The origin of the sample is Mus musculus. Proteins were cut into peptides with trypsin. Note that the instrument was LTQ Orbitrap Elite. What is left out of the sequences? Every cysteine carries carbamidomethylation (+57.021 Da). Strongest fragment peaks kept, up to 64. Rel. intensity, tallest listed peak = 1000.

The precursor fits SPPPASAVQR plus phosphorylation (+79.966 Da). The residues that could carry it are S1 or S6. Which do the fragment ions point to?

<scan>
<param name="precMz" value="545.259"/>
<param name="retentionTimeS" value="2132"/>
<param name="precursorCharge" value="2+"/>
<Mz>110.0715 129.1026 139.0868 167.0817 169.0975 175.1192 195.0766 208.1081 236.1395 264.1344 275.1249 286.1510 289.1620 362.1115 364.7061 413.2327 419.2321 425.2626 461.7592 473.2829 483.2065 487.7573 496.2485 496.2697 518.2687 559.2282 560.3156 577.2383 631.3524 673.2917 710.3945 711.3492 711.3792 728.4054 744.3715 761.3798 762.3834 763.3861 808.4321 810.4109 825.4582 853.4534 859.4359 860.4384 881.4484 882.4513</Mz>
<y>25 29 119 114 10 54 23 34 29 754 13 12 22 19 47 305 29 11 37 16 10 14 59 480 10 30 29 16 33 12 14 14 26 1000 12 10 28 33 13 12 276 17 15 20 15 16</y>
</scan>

Judged by y8 2+ at 413.2327, y7 at 728.4054 and y8 at 825.4582, the fit is to S1 and not to S6. Answer: S1 (S[Phospho]PPPASAVQR).

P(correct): 99%
Identified fragments:
b2-H3PO4	167.0817
int(PA)	169.0975
y1	175.1192
b3-H3PO4	264.1344
y2-NH3	286.1510
b3	362.1115
y7 2+	364.7061
y8 2+	413.2327
y9 2+	461.7592
y4	473.2829
parent-H3PO4 2+	496.2697
y5	560.3156
y6	631.3524
y7-H2O	710.3945
y7-NH3	711.3792
y7	728.4054
y8-NH3	808.4321
y8	825.4582